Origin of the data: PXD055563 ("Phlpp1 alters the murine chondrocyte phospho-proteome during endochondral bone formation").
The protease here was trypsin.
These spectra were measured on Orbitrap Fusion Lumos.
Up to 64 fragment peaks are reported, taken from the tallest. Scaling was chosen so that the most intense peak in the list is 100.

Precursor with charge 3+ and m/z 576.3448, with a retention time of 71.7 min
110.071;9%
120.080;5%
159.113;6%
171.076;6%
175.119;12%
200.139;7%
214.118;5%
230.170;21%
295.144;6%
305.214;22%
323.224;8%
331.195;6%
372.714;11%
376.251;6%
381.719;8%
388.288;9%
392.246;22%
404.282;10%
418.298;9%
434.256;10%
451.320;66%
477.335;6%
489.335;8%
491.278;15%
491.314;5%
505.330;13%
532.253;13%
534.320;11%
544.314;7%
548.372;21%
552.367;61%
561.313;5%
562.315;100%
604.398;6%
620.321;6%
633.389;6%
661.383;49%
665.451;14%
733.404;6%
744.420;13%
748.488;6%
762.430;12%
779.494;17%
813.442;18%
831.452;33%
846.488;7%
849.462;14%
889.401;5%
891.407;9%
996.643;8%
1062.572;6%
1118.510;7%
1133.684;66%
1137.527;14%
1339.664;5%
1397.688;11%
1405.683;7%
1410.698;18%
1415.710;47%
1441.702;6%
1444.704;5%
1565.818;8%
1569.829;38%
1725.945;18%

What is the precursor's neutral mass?
Using (m/z − 1.00728) × 3, the mass is 1726.013 Da.

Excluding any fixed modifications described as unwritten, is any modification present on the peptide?
The answer is yes: a TMTpro tag on the N-terminus and a TMTpro tag on K11.

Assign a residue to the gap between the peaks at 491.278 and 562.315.
The observed gap, 71.037, agrees with the residue mass of alanine (A), 71.037.

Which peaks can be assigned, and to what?
451.320: y_1+ +K(tmtpro) | 552.367: y_2+ +T | 665.451: y_3+ +L | 779.494: y_4+ +N | 434.256: b_1+ +(tmtpro)-E | 491.278: b_2+ +G | 562.315: b_3+ +A | 661.383: b_4+ +V | 762.430: b_5+ +T | 849.462: b_6+ +S | 1062.572: b_8+ +VN | 744.420: b_5-H2O+ | 831.452: b_6-H2O+ | 534.320: a_3+ | 633.389: a_4+ | 214.118: internal-VN | 305.214: intact tag

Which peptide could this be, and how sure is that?
(tmtpro)-EGAVTSVNLTK(tmtpro), 0.99

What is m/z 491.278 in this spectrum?
The m/z 491.278 peak is b_2+, meaning the first 2 residues (EG), charge 1+.

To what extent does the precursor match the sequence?
Using the theoretical m/z of 576.3447, one obtains an error of +0.2 ppm.

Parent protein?
Aminoacylase-1 (Acy1, Q99JW2), residues 245 to 255.